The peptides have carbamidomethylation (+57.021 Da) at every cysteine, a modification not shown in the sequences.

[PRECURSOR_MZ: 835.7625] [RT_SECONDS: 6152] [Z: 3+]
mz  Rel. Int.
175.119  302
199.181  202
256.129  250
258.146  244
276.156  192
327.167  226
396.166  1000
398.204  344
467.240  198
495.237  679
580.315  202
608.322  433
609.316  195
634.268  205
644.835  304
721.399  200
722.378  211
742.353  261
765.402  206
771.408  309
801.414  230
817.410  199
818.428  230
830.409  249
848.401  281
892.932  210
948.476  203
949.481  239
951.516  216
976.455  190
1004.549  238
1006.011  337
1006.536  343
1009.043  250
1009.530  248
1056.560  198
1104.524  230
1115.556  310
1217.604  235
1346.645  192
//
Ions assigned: 276.156 y2 +EK, 634.268 y5 +END, 848.401 y7 +TL, 976.455 y8 +Q, 1104.524 y9 +Q, 1217.604 y10 +L, 609.316 y10++, 1346.645 y11 +E, 742.353 y12++ +H, 892.932 y15++ +STI, 949.481 y16++ +L, 1006.011 y17++ +L, 396.166 b3 +(pyro)-QFH, 495.237 b4 +V, 608.322 b5 +L, 721.399 b6 +L, 580.315 b10++, 644.835 b11++ +E, 765.402 b13++ +LQ, 1115.556 b19++, 258.146 y2-H2O, 1004.549 b9-H2O, 467.240 a4
Rank 1: (pyro)-QFHVLLSTIHELQQTLENDEK
Conf.: 99%
Other possibilities: none
Mods: cyclisation to pyroglutamate on the N-terminus | Theoretical neutral mass: 2504.2547 Da | Error: +4.4 ppm | Backbone bonds with an ion: 12 of 20 | Neutral mass: 2504.266 Da | Stretches of unproven order: Q1-H3, S7-I9, T15-L16, E17-D19, E20-K21

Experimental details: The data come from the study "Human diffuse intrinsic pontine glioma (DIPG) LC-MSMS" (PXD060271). The origin of the sample is Homo sapiens. Protein digestion was performed with trypsin. Peptides were fragmented with HCD and the spectra were recorded on Q Exactive HF.